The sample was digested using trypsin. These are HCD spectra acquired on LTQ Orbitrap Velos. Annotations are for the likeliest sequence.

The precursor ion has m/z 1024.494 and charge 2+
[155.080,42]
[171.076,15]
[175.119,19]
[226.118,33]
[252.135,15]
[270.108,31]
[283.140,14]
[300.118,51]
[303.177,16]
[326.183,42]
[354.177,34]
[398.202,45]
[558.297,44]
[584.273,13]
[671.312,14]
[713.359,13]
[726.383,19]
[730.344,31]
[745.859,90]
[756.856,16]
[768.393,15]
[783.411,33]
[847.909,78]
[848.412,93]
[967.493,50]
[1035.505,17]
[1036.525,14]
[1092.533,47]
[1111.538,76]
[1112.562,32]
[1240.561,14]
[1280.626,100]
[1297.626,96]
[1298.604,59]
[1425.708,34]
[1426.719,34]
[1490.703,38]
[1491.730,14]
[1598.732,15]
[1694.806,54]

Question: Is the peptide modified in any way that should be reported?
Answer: None to report.

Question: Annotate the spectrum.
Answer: 175.119: y_1 +R, 303.177: y_3 +GA, 558.297: y_6 +GPT, 726.383: y_8 +PA, 783.411: y_9 +G, 967.493: y_11 +PS, 1111.538: y_13 +SG, 1297.626: y_15 +GE, 1425.708: y_16 +K, 713.359: y_16²⁺, 1694.806: y_19 +PGD, 847.909: y_19²⁺, 155.080: b_2 +GP, 226.118: b_3 +A, 283.140: b_4 +G, 354.177: b_5 +A, 1490.703: b_18, 745.859: b_18²⁺, 326.183: a_5, 270.108: PGD internal, 398.202: PGDK internal, 584.273: PGDKGE internal, 848.412: y_19²⁺ iso1, 1426.719: y_16 iso1, 1491.730: b_18 iso1

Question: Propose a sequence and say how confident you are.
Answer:
1. GPAGAPGDKGESGPSGPAGPTGAR	very strong, 99%

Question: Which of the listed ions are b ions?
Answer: b2, b3, b4, b5 and b18.

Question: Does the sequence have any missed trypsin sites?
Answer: 1, after K9.

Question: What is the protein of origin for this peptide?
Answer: Collagen alpha-1(I) chain (COL1A1, P02452), residues 773 to 796.

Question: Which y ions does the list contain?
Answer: y1, y3, y6, y8, y9, y11, y13, y15, y16 and y19.